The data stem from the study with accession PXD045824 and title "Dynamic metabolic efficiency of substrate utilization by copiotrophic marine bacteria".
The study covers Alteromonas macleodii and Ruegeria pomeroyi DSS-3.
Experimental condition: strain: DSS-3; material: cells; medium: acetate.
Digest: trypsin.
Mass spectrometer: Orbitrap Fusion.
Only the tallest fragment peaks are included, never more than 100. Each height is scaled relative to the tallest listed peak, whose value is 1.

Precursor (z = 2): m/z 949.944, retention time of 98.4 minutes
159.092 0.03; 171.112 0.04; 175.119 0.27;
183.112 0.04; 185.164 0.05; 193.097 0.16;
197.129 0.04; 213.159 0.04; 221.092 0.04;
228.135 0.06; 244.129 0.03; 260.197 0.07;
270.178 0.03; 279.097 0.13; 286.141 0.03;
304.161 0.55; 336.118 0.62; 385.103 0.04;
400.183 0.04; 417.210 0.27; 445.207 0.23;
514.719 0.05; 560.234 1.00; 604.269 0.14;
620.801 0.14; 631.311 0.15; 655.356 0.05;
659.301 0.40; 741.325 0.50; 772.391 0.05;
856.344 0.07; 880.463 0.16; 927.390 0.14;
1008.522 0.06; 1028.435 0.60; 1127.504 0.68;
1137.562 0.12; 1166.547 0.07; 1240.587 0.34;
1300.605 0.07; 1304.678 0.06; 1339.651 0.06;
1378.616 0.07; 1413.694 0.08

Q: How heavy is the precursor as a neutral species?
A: It comes to 1897.873 Da, via (m/z − 1.00728) × 2.

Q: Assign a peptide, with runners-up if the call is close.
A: (pyro)-QLGYDVIVTADHGQDER 99%

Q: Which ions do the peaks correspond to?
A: int(LG) at 171.112; y1 at 175.119; int(VI-CO) at 185.164; int(GY-CO) at 193.097; a2 at 197.129; int(VI) at 213.159; int(GY) at 221.092; int(YD) at 279.097; y2 at 304.161; int(GYD) at 336.118; a4 at 417.210; b4 at 445.207; y9²⁺ at 514.719; b5 at 560.234; y5 at 604.269; y11²⁺ at 620.801; a6 at 631.311; b6 at 659.301; y6 at 741.325; b7 at 772.391; y7 at 856.344; y8 at 927.390; y9 at 1028.435; y10 at 1127.504; y11 at 1240.587; y12 at 1339.651

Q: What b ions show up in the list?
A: b4, b5, b6 and b7.

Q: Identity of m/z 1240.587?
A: The peak at m/z 1240.587 is assigned to y11, which represents the last 11 residues (IVTADHGQDER), charge 1+.